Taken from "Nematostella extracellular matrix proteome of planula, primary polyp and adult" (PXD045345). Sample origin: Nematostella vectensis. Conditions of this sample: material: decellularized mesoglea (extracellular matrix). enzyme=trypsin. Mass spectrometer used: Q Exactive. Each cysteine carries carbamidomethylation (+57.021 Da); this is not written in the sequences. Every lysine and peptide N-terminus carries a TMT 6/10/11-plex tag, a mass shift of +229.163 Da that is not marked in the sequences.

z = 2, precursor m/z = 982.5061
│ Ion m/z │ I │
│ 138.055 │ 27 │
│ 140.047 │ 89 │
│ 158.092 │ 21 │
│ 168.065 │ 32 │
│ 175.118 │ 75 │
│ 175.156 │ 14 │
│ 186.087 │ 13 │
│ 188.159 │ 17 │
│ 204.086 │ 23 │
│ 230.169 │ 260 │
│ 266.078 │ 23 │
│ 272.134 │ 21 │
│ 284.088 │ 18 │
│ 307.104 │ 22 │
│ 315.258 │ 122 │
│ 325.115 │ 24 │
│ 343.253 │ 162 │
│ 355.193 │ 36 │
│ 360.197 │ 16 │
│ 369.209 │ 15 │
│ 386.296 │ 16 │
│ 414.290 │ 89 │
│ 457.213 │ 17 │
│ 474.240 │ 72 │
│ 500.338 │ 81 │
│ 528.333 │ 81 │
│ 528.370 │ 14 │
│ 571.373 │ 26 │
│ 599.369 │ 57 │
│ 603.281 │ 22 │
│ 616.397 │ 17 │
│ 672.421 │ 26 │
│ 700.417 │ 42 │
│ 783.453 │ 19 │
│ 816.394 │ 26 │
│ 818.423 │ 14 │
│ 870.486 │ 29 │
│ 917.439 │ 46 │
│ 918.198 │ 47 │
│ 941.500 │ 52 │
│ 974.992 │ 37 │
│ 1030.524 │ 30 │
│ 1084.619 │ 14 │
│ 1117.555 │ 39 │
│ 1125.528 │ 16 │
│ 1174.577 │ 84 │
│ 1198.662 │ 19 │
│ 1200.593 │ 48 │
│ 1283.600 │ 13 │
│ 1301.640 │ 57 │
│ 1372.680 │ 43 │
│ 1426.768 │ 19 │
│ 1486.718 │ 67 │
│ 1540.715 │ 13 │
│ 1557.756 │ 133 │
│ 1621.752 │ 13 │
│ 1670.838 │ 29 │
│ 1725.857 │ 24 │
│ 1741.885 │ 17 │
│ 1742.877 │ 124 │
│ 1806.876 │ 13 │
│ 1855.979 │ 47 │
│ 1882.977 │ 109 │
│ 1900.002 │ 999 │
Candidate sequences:
1. IANATM[Oxidation]SITNVENANR (prob. 99%)
PTMs: oxidation on M6; Elemental formula: C77[13C]4H139N24[15N]O29S; Calculated mass: 1962.9996 Da; Mass error: -1.0 ppm; Observed mass: 1962.998 Da; Residues whose order the peaks leave open: N10-V11, A14-N15
Labelled peaks: 158.092 = y1-17, 175.118 = y1, 230.169 = whole tag, 272.134 = y2-17, 315.258 = a1, 343.253 = b1, 360.197 = y3, 386.296 = a2, 414.290 = b2, 457.213 = y4-17, 474.240 = y4, 500.338 = a3, 528.333 = b3, 571.373 = a4, 599.369 = b4, 603.281 = y5, 672.421 = a5, 700.417 = b5, 783.453 = b6-64, 816.394 = y7, 870.486 = b7-64, 917.439 = y8, 1030.524 = y9, 1084.619 = b9-64, 1117.555 = y10, 1198.662 = b10-64, 1200.593 = y11-64, 1301.640 = y12-64, 1372.680 = y13-64, 1426.768 = b12-64, 1486.718 = y14-64, 1557.756 = y15-64, 1621.752 = y15